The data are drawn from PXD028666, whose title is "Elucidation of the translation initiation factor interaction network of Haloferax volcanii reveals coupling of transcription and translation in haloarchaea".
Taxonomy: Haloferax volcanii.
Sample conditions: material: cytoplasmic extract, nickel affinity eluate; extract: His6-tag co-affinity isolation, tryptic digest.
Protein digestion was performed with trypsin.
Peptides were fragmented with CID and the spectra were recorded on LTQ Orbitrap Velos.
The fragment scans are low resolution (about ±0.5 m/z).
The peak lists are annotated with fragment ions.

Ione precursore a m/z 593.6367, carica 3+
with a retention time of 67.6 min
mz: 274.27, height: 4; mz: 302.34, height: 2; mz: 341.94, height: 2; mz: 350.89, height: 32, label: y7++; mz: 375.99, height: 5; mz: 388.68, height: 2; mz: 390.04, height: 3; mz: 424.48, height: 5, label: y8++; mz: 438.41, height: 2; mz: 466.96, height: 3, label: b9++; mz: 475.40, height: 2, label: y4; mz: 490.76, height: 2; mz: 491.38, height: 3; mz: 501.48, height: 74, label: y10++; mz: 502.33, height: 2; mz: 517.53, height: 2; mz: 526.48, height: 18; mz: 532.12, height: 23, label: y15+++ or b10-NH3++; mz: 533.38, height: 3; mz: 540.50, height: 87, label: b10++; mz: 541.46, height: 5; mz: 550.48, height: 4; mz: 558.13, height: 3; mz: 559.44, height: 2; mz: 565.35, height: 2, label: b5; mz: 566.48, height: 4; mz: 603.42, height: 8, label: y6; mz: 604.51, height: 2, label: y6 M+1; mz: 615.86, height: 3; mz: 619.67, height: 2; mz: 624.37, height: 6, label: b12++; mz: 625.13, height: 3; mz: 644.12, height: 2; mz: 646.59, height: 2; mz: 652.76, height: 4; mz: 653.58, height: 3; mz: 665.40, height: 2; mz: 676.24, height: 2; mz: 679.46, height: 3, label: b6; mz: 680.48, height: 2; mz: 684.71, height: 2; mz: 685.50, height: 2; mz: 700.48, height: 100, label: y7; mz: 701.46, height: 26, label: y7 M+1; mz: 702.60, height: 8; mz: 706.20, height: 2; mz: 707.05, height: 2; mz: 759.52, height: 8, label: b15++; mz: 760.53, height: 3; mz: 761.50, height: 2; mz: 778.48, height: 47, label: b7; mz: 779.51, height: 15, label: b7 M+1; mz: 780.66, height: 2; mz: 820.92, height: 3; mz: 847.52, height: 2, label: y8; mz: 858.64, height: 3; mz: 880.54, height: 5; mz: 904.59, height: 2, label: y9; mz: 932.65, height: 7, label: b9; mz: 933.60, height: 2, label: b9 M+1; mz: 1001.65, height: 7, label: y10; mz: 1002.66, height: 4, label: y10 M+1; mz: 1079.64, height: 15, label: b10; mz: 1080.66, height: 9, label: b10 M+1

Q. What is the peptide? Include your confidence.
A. NAHLENVPGFPAGVNSR [almost certain]

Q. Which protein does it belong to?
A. NAD(P)/FAD-dependent oxidoreductase (JK351_10795, A0A8T5C2T5), residues 45 to 61 (other genes whose proteins hold it: 3).

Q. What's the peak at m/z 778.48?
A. The ion observed at m/z 778.48 is b7. It represents the first 7 residues (NAHLENV), charge 1+.

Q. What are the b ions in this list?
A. b5, b6, b7, b9, b10, b12 and b15.